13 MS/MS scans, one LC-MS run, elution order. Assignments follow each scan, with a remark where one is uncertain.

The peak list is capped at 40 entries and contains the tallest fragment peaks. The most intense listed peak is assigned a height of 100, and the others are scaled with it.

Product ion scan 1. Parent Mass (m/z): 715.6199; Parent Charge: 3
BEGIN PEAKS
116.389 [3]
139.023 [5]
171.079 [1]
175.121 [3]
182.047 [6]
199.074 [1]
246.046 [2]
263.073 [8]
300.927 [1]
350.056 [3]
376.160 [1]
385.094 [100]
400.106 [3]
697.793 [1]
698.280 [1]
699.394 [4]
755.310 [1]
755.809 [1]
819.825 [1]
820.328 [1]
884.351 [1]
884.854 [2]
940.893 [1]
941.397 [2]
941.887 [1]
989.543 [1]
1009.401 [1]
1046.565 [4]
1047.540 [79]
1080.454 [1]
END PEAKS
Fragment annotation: 1080.454 -> y9 | 697.793 -> y13 2+ | 755.310 -> y14 2+ | 819.825 -> y15 2+ | 884.351 -> y16 2+ | 940.893 -> y17 2+ | 263.073 -> b2 | 376.160 -> b3 | 199.074 -> b2-CH4SO | 755.809 -> y14 2+ 13C | 820.328 -> y15 2+ 13C | 884.854 -> y16 2+ 13C | 941.397 -> y17 2+ 13C
Best hit: DM(+15.99)IEEDGGAEASC(+57.02)HFC(+57.02)GNK via the M+2 peak (0.90)

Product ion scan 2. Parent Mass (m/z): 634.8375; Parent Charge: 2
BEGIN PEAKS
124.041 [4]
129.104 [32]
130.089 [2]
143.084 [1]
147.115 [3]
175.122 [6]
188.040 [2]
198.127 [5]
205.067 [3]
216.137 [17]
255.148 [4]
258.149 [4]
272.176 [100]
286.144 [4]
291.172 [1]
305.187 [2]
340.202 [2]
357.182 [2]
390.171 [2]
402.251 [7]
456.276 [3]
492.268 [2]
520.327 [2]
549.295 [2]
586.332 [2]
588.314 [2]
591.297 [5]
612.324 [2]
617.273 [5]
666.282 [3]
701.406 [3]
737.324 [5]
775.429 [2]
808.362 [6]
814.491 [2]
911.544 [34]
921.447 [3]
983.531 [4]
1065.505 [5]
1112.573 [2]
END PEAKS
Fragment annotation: 147.115 -> y1 | 305.187 -> y3 | 775.429 -> y7 | 983.531 -> y9 | 492.268 -> y9 2+ | 1112.573 -> y10 | 286.144 -> b2 | 357.182 -> b3 | 130.089 -> y1-NH3 | 129.104 -> a1 | 258.149 -> a2
Best hit: (+57.02)-VEAHELIDSAK (0.75)

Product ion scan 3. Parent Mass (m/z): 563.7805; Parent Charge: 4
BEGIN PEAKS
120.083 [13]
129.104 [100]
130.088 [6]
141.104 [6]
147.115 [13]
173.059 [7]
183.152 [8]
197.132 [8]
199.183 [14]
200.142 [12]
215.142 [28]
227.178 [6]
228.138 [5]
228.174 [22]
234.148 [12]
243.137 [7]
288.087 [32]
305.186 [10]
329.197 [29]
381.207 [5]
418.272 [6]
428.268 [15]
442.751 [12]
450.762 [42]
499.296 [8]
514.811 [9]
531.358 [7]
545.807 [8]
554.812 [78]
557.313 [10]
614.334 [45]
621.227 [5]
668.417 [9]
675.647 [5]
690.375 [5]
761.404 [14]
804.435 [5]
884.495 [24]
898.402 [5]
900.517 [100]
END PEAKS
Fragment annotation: nothing assigned
Best hit: no reliable match

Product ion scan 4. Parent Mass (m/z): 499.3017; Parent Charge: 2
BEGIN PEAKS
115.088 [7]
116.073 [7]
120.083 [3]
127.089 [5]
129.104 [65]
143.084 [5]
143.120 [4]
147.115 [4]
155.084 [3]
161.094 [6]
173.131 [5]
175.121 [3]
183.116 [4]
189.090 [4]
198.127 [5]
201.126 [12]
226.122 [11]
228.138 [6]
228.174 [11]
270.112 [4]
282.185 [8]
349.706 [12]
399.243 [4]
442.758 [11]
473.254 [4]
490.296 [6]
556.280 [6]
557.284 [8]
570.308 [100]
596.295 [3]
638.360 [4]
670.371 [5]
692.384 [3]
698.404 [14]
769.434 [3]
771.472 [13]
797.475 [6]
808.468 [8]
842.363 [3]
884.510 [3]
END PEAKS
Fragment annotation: 175.121 -> y1 | 473.254 -> y5 | 570.308 -> y6 | 698.404 -> y7 | 349.706 -> y7 2+ | 797.475 -> y8 | 399.243 -> y8 2+ | 884.510 -> y9 | 442.758 -> y9 2+ | 201.126 -> b2 | 183.116 -> b2-H2O | 282.185 -> b3-H2O | 173.131 -> a2 | 490.296 -> precursor-H2O 2+ | 127.089 -> internal PG-CO | 155.084 -> internal PG | 228.174 -> internal VK
Best hit: LSVKPGSGPR (0.99)

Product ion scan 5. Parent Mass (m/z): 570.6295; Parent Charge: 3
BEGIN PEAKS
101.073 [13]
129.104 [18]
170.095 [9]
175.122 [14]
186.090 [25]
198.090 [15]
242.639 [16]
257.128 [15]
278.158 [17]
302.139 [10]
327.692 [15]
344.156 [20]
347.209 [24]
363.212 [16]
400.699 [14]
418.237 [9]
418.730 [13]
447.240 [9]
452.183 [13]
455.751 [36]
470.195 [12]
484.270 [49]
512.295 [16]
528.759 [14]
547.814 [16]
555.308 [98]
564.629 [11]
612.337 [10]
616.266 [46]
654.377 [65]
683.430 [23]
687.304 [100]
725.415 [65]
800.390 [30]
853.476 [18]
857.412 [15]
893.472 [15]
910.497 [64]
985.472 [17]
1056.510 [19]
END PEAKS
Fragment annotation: 175.122 -> y1 | 347.209 -> y3 | 484.270 -> y4 | 242.639 -> y4 2+ | 555.308 -> y5 | 278.158 -> y5 2+ | 654.377 -> y6 | 327.692 -> y6 2+ | 725.415 -> y7 | 363.212 -> y7 2+ | 853.476 -> y8 | 910.497 -> y9 | 455.751 -> y9 2+ | 512.295 -> y10 2+ | 547.814 -> y11 2+ | 612.337 -> y12 2+ | 616.266 -> b6 | 687.304 -> b7 | 800.390 -> b8 | 857.412 -> b9 | 985.472 -> b10 | 1056.510 -> b11 | 418.237 -> y8-H2O 2+ | 418.730 -> y8-NH3 2+ | 893.472 -> y9-NH3 | 447.240 -> y9-NH3 2+ | 198.090 -> b2-H2O | 470.195 -> b5-NH3 | 101.073 -> a1 | 564.629 -> precursor-H2O 3+ | 186.090 -> internal GQ | 257.128 -> internal GQA | 302.139 -> internal TEA
Best hit: QSST(-18.01)TEAIGQAVAHTAR (0.30); QSSTT(-18.01)EAIGQAVAHTAR (0.30); QSS(-18.01)TTEAIGQAVAHTAR (0.15); QS(-18.01)STTEAIGQAVAHTAR (0.10)

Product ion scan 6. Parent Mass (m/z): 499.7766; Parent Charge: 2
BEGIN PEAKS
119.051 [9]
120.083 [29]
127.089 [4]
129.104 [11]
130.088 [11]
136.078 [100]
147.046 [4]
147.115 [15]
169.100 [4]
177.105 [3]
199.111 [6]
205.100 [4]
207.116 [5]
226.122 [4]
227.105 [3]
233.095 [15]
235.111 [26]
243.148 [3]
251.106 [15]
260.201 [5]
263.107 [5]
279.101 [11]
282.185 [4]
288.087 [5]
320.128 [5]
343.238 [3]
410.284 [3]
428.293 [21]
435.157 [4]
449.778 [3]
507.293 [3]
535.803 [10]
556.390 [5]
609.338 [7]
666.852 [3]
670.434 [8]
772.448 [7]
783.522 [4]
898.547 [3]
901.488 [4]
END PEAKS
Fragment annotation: 147.115 -> y1 | 343.238 -> y3 | 772.448 -> y7 | 901.488 -> y8 | 227.105 -> b2 | 129.104 -> y1-H2O | 130.088 -> y1-NH3 | 199.111 -> a2
Best hit: PEGWVSPVK (0.70)

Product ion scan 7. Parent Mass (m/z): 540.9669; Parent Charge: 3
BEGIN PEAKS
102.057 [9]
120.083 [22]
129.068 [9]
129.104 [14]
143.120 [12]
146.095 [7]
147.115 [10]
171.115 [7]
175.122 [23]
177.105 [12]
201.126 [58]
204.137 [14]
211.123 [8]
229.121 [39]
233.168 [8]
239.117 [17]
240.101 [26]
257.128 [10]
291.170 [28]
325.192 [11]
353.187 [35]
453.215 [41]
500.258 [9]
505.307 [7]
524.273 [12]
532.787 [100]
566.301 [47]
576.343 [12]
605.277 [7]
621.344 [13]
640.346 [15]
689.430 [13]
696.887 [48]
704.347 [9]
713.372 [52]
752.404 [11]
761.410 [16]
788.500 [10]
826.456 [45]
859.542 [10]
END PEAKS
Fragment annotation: 147.115 -> y1 | 204.137 -> y2 | 291.170 -> y3 | 505.307 -> y5 | 576.343 -> y6 | 689.430 -> y7 | 788.500 -> y8 | 859.542 -> y9 | 640.346 -> y13 2+ | 696.887 -> y14 2+ | 761.410 -> y15 2+ | 229.121 -> b2 | 129.104 -> y1-H2O | 752.404 -> y15-H2O 2+ | 201.126 -> a2 | 102.057 -> imm(E)
Best hit: VELEN(-17.03)GHAVLATISGK (0.70)

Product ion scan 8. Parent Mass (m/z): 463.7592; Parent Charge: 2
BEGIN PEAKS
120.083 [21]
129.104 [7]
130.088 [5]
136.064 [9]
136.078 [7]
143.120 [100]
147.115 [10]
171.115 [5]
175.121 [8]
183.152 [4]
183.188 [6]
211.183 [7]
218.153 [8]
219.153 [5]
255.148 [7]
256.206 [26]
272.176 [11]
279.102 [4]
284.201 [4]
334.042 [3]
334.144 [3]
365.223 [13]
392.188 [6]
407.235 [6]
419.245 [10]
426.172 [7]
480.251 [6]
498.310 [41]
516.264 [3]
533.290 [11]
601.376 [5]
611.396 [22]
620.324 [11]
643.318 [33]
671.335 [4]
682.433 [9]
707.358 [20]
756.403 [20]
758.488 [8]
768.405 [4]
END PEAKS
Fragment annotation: 147.115 -> y1 | 218.153 -> y2 | 365.223 -> y3 | 480.251 -> y4 | 643.318 -> y5 | 756.403 -> y6 | 171.115 -> b1 | 284.201 -> b2 | 129.104 -> y1-H2O | 130.088 -> y1-NH3 | 143.120 -> a1 | 256.206 -> a2 | 279.102 -> internal YD | 334.144 -> internal DFA | 392.188 -> internal LYD | 426.172 -> internal YDF | 120.083 -> imm(F) | 136.078 -> imm(Y)
Best hit: (+57.02)-ILYDFAK (0.90)

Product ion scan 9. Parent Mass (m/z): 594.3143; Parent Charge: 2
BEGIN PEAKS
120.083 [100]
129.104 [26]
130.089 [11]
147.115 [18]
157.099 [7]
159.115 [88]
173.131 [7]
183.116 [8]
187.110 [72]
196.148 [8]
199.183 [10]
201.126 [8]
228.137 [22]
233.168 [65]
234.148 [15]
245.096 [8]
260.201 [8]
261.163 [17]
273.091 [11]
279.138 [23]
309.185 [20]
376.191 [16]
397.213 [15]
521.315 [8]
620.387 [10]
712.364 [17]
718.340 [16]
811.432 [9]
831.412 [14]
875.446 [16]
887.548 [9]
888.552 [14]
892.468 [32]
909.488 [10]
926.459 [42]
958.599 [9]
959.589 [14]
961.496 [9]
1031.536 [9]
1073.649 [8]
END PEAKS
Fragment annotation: 147.115 -> y1 | 234.148 -> y2 | 397.213 -> y3 | 712.364 -> y6 | 811.432 -> y7 | 926.459 -> y8 | 261.163 -> b2 | 376.191 -> b3 | 129.104 -> y1-H2O | 130.089 -> y1-NH3 | 233.168 -> a2 | 120.083 -> imm(F)
Best hit: FLDVSEVYSK via the M+1 peak (0.99)

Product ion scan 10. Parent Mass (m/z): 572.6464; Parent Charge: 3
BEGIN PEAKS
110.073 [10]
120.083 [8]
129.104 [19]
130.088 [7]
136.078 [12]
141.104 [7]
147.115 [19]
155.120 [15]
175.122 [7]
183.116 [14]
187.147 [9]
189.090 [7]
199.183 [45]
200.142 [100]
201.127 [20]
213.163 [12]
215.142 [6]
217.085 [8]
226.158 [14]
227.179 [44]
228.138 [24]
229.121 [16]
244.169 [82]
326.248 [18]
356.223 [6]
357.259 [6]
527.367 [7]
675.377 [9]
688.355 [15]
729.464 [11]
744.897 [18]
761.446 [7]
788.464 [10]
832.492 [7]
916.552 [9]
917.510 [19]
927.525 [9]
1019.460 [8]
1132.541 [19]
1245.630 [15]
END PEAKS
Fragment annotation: 147.115 -> y1 | 244.169 -> y2 | 357.259 -> y3 | 527.367 -> y5 | 688.355 -> y13 2+ | 744.897 -> y14 2+ | 228.138 -> b2 | 129.104 -> y1-H2O | 130.088 -> y1-NH3 | 226.158 -> y2-H2O | 200.142 -> a2 | 110.073 -> imm(H)
Best hit: NILDEEN(-17.03)AAHVGIIPK (0.35)

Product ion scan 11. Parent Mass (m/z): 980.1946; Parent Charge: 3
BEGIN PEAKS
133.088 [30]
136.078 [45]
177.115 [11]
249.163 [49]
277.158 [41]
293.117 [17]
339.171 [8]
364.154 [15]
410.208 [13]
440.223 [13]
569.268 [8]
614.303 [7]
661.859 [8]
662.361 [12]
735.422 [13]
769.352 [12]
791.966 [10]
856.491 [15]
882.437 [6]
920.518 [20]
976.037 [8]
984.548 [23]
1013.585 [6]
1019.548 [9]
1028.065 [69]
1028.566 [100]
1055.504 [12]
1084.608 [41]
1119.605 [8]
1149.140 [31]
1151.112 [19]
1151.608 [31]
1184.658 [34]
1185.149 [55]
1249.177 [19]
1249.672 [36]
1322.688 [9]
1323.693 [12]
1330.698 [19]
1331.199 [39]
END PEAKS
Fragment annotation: 735.422 -> y13 2+ | 791.966 -> y14 2+ | 856.491 -> y15 2+ | 920.518 -> y16 2+ | 984.548 -> y17 2+ | 1028.065 -> y18 2+ | 1084.608 -> y19 2+ | 1149.140 -> y20 2+ | 1184.658 -> y21 2+ | 1249.177 -> y22 2+ | 1330.698 -> y23 2+ | 277.158 -> b2 | 440.223 -> b3 | 569.268 -> b4 | 769.352 -> b6 | 882.437 -> b7 | 976.037 -> y17-NH3 2+ | 1019.548 -> y18-NH3 2+ | 249.163 -> a2 | 293.117 -> internal YE | 364.154 -> internal YEA | 136.078 -> imm(Y) | 1028.566 -> y18 2+ 13C | 1249.672 -> y22 2+ 13C | 1331.199 -> y23 2+ 13C
Best hit: LYYEAELSQQEIANQLQISRPTVSR via the M+2 peak (0.90)

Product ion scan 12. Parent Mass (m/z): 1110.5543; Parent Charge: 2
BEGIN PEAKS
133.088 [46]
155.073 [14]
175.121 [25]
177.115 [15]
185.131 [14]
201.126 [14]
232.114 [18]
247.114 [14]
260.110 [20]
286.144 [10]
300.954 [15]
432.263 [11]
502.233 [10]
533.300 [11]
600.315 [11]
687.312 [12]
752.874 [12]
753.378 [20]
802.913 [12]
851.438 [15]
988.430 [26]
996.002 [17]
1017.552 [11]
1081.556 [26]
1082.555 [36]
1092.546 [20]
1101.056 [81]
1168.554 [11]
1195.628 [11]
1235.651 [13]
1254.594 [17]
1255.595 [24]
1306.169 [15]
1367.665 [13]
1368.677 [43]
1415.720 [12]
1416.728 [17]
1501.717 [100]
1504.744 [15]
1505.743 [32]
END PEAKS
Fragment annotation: 175.121 -> y1 | 432.263 -> y4 | 286.144 -> b3 | 851.438 -> b8 | 201.126 -> a2
Best hit: EVGLTDVHLDEN(+0.98)GYLMGTVR via the M+1 peak (0.55)

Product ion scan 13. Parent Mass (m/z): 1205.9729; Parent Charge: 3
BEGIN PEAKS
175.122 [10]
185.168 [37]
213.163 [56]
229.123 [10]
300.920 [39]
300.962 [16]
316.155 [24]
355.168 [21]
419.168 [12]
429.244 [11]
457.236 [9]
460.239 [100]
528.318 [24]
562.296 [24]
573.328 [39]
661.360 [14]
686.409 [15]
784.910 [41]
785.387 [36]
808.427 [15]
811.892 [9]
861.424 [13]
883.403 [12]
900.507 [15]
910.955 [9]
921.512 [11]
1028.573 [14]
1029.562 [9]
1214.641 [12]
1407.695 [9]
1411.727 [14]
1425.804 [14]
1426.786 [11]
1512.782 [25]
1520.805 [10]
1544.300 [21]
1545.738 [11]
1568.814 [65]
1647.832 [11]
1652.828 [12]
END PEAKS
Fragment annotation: 175.122 -> y1 | 460.239 -> y4 | 573.328 -> y5 | 686.409 -> y6 | 900.507 -> y8 | 1028.573 -> y9 | 1214.641 -> y10 | 1568.814 -> y13 | 784.910 -> y13 2+ | 1544.300 -> y26 2+ | 213.163 -> b2 | 528.318 -> b5 | 910.955 -> b16 2+ | 1512.782 -> b26-H2O 2+ | 185.168 -> a2 | 316.155 -> internal VDT | 355.168 -> internal PEQ
Best hit: VIVDTPAMTVDRPFDYLIPEQWQDVILPGMR via the M+1 peak (0.90)

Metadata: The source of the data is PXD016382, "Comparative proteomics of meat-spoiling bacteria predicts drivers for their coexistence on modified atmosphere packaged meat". Sample details: material: bacterial cells; medium: meat simulation medium; time: exponential growth phase. Digestion protease: trypsin. Mass spectrometer: Q Exactive HF-X. Fragmentation method: HCD.